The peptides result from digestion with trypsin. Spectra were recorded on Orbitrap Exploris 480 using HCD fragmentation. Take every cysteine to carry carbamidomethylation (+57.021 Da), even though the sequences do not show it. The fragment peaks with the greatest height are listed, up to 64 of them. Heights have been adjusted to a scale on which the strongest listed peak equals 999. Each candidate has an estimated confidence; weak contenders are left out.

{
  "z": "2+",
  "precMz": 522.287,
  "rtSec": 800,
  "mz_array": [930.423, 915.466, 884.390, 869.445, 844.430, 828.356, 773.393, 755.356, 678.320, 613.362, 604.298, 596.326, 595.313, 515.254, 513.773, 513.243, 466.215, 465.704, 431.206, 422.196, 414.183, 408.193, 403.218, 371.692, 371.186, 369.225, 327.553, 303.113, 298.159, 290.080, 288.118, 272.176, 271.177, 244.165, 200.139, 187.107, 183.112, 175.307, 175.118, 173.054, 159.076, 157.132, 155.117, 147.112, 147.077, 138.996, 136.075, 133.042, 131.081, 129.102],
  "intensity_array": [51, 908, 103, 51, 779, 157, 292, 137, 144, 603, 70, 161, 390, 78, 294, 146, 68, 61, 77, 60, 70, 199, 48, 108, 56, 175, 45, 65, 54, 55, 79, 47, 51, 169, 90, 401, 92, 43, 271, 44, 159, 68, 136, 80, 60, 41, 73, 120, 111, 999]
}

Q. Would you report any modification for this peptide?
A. No, none to report.

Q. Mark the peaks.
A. 133.042: Imm-C(cam); 175.118: y(1); 183.112: b(2)-NH3; 200.139: b(2); 271.177: b(3); 303.113: int AAC; 414.183: b(4)-NH3; 431.206: b(4); 513.773: precursor-NH3++; 613.362: y(5); 773.393: y(6); 844.430: y(7); 869.445: b(8); 915.466: y(8)

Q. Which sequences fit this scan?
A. KAACPIVER
Reliability: confident, 99%
Close rivals: none found

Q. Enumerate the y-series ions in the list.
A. y1, y5, y6, y7 and y8.

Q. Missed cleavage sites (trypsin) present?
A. Uncut after K1; total 1.

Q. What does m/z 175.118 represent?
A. m/z 175.118 represents y(1), namely the last residue (R), charge 1+.

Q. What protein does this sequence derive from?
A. Small ribosomal subunit protein uS7 (rps-5, P49041), residues 69 to 77.